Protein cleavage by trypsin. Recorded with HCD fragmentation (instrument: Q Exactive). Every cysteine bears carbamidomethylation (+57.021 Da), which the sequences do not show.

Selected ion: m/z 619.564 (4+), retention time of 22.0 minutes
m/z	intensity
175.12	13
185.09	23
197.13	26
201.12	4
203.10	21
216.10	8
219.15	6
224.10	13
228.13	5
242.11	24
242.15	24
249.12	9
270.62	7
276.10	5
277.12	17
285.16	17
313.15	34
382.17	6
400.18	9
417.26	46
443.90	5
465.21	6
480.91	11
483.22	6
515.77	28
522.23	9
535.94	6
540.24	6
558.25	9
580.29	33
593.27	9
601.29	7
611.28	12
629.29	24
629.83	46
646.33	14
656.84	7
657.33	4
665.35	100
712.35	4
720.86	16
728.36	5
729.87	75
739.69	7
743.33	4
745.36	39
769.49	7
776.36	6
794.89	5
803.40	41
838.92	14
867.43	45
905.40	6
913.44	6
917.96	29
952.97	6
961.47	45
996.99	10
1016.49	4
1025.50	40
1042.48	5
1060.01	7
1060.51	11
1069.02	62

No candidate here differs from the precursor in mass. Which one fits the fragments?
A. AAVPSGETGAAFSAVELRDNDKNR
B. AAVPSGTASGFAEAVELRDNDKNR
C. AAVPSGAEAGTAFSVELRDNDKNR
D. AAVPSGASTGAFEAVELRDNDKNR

Selected: D, AAVPSGASTGAFEAVELRDNDKNR. Count the b and y ions that match: 13 for A, 16 for B, 12 for C and 20 for D.

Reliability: very high, 99%
Labelled peaks: y1 at 175.12 | internal PS at 185.09 | internal VP at 197.13 | internal SGA at 216.10 | internal PSG-H2O at 224.10 | internal PSG at 242.11 | b3 at 242.15 | internal FE-CO at 249.12 | internal FE at 277.12 | internal PSGA at 313.15 | internal PSGAS at 400.18 | y3 at 417.26 | y11^3 at 443.90 | y8^2 at 515.77 | y13^3 at 535.94 | y9^2 at 580.29 | y10^2 at 629.83 | y5 at 646.33 | y11-NH3^2 at 656.84 | y11^2 at 665.35 | y12-H2O^2 at 720.86 | y12^2 at 729.87 | y21^3 at 745.36 | y13-NH3^2 at 794.89 | y13^2 at 803.40 | y14^2 at 838.92 | y15^2 at 867.43 | y16^2 at 917.96 | y17-NH3^2 at 952.97 | y17^2 at 961.47 | y18^2 at 996.99 | y19-H2O^2 at 1016.49 | y19^2 at 1025.50 | y20-H2O^2 at 1060.01 | y20-NH3^2 at 1060.51 | y20^2 at 1069.02